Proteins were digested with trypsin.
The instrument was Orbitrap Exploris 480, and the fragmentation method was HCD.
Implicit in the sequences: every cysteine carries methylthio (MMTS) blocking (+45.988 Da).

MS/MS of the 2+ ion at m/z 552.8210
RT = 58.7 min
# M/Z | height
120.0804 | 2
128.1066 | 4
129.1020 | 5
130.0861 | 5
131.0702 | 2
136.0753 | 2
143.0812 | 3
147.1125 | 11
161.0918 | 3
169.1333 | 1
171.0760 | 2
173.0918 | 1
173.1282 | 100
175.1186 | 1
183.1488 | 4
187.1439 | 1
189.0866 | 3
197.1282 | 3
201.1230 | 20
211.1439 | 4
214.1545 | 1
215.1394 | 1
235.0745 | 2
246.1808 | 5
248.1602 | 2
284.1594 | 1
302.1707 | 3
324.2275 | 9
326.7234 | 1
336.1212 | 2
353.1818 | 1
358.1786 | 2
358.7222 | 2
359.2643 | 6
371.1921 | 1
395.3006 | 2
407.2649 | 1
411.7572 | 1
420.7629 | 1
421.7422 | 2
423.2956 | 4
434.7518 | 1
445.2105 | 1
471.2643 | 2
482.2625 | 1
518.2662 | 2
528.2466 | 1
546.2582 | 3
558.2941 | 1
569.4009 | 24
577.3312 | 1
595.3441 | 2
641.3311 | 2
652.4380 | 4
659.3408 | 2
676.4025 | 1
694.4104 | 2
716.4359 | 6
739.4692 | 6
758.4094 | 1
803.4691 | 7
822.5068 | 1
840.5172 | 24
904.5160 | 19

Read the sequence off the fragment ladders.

The precursor ion (m/z 552.8210, charge 2+) has a neutral mass of 1103.627 Da.

y ladder (C-terminus first), start = water + proton (19.018):
y1 147.1125: +128.0947 = K
y2 246.1808: +99.0683 = V
y3 359.2643: +113.0835 = L/I
y5 569.4009: +210.1366 = maybe L/I + P; order not shown
y6 716.4359: +147.0350 = M(+15.99)
y7 803.4691: +87.0332 = S
y8 904.5160: +101.0469 = T
Whole peptide (MH+) minus the last y ion: 200.12 = maybe L/I + S, or T + V; order not shown

b series, reading in from the N-terminus, initial value a proton (1.007):
b2 201.1230: +200.1157 = maybe L/I + S, or T + V; order not shown
b3 302.1707: +101.0477 = T

What the steps support is [gap 200.1157]TSM[+15.9949][gap 210.1366]LVK; they leave the rest open. Read L as L or I.

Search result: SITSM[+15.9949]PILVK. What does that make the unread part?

200.1157 Da is SI, whose residues add up to 200.116.
210.1366 Da is PI, whose residues add up to 210.137.
Whole peptide: calculated 1103.626 Da, measured 1103.627.

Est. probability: 0.99
Ion assignments:
129.1020,y1-H2O
130.0861,y1-NH3
147.1125,y1
161.0918,internal-TS-CO
171.0760,internal-TS-H2O
173.1282,a2
183.1488,internal-PI-CO
187.1439,internal-IT-CO
189.0866,internal-TS
197.1282,internal-IT-H2O
201.1230,b2
211.1439,internal-PI
215.1394,internal-IT
235.0745,internal-SM[+15.9949]
246.1808,y2
284.1594,b3-H2O
302.1707,b3
324.2275,internal-PIL
326.7234,y6-CH4SO(2+)
336.1212,internal-TSM[+15.9949]
358.1786,internal-M[+15.9949]PI
358.7222,y6(2+)
359.2643,y3
371.1921,b4-H2O
423.2956,internal-PILV
445.2105,internal-SM[+15.9949]PI
471.2643,internal-M[+15.9949]PIL
569.4009,y5
652.4380,y6-CH4SO
716.4359,y6
739.4692,y7-CH4SO
803.4691,y7
840.5172,y8-CH4SO
904.5160,y8